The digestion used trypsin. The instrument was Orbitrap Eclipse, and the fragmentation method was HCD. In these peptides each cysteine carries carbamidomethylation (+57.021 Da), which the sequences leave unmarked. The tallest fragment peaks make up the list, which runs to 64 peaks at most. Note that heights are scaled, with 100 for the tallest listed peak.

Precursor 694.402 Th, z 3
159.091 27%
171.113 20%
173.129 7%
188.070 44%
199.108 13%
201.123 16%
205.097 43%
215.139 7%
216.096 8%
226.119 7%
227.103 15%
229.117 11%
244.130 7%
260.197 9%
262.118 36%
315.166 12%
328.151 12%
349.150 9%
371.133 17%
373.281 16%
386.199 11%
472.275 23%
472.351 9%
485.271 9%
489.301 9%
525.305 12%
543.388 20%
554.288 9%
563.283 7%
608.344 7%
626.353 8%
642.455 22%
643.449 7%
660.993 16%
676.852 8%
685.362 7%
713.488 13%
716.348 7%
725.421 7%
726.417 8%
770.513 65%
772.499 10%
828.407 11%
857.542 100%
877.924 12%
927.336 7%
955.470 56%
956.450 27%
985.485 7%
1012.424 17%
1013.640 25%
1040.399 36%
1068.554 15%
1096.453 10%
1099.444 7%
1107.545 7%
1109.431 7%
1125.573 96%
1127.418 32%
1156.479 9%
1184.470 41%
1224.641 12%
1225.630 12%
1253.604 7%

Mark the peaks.
m/z 260.197: y2
m/z 373.281: y3
m/z 472.351: y4
m/z 543.388: y5
m/z 642.455: y6
m/z 713.488: y7
m/z 770.513: y8
m/z 857.542: y9
m/z 1013.640: y11
m/z 315.166: b3
m/z 525.305: b5
m/z 626.353: b6
m/z 725.421: b7
m/z 955.470: b9
m/z 1068.554: b10
m/z 1125.573: b11
m/z 563.283: b11^2+
m/z 1224.641: b12
m/z 608.344: b6-18
m/z 554.288: b11-18^2+
m/z 171.113: int(LG)
m/z 173.129: int(TV-28)
m/z 199.108: int(EP-28)
m/z 201.123: int(TV)
m/z 215.139: int(IT)
m/z 216.096: int(SGA)
m/z 226.119: int(GVS-18)
m/z 227.103: int(EP)
m/z 229.117: int(DL)
m/z 244.130: int(GVS)

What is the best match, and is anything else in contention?
KGEPITVDDLGVSGAVAVLLK
Conf.: good

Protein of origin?
C-1-tetrahydrofolate synthase, cytoplasmic (H671_5g14786, A0A061HZ51), residues 608 to 628 (shared; other genes: 2).

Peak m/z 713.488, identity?
The peak at m/z 713.488 belongs to y7, i.e. the last 7 residues (AVAVLLK), charge 1+.

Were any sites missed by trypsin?
1: after K1.

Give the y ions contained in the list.
y2, y3, y4, y5, y6, y7, y8, y9 and y11.